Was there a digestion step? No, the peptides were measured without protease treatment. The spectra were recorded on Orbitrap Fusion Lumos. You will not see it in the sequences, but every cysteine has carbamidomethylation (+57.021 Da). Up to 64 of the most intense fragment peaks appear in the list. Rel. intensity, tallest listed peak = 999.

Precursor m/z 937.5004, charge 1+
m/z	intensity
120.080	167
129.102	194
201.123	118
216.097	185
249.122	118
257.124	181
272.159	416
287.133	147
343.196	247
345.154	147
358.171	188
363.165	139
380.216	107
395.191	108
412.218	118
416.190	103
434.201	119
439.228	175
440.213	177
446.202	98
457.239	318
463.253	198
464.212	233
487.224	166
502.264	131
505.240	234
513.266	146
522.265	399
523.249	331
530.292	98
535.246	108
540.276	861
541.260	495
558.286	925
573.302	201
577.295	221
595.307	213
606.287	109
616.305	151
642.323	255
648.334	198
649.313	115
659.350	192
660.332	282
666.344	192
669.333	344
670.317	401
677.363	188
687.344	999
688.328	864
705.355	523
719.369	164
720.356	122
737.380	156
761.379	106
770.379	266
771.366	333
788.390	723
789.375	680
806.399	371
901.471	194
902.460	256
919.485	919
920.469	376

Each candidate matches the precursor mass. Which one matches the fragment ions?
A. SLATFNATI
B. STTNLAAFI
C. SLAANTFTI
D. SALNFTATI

Choice C, SLAANTFTI. Ion matches (b and y): 6 for A, 1 for B, 11 for C and 4 for D.

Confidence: high, 99%
Assignments: b_7-18 at 687.344, b_6 at 558.286, p-18 at 919.485, b_7-17 at 688.328, b_6-18 at 540.276, b_8-18 at 788.390, b_8-17 at 789.375, b_7 at 705.355, b_6-17 at 541.260, b_3 at 272.159, p-17 at 920.469, b_8 at 806.399, b_5 at 457.239, b_4 at 343.196, int. NTFT at 464.212, y_5-18 at 577.295, y_5 at 595.307, y_4-18 at 463.253, y_6-18 at 648.334, y_6 at 666.344, a_7 at 677.363, int. AANT at 358.171, int. NT at 216.097, int. AAN at 257.124, b_5-17 at 440.213, b_5-18 at 439.228, Imm-F at 120.080, y_7-18 at 719.369, y_7 at 737.380, int. ANT at 287.133, int. NTF-18 at 345.154, int. NTF at 363.165, y_7-17 at 720.356, int. ANTF at 434.201, b_2 at 201.123, int. TF at 249.122, y_6-17 at 649.313, y_3 at 380.216, a_6 at 530.292